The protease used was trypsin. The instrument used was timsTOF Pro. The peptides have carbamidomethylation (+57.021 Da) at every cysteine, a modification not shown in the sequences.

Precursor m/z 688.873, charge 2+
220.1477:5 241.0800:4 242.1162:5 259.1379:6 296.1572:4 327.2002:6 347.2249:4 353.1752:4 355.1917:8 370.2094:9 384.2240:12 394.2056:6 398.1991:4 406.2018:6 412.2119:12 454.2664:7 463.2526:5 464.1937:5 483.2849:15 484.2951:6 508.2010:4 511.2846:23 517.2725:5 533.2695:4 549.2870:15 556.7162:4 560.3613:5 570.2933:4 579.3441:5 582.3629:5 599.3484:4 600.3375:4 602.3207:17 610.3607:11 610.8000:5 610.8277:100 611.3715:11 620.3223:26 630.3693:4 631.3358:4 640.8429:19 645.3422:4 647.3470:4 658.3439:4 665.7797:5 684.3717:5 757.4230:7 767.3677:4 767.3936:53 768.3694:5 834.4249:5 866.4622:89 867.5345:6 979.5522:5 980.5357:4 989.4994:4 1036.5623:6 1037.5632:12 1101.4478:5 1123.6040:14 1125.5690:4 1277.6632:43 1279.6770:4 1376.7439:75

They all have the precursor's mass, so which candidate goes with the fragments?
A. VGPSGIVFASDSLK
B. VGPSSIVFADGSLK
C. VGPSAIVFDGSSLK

A fits best. Looking at matched b and y ions, we get 14 for A, 5 for B and 6 for C.

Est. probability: 0.99
Peaks accounted for:
347.2249	y3+
370.2094	a5+
398.1991	b5+
454.2664	int. PSGIV
511.2846	b6+
549.2870	y5+
582.3629	a7+
602.3207	y6-H2O+
610.3607	b7+
610.8277	y12++
620.3223	y6+
757.4230	b8+
767.3936	y7+
866.4622	y8+
979.5522	y9+
1036.5623	y10+
1123.6040	y11+
1277.6632	y13+
1376.7439	p+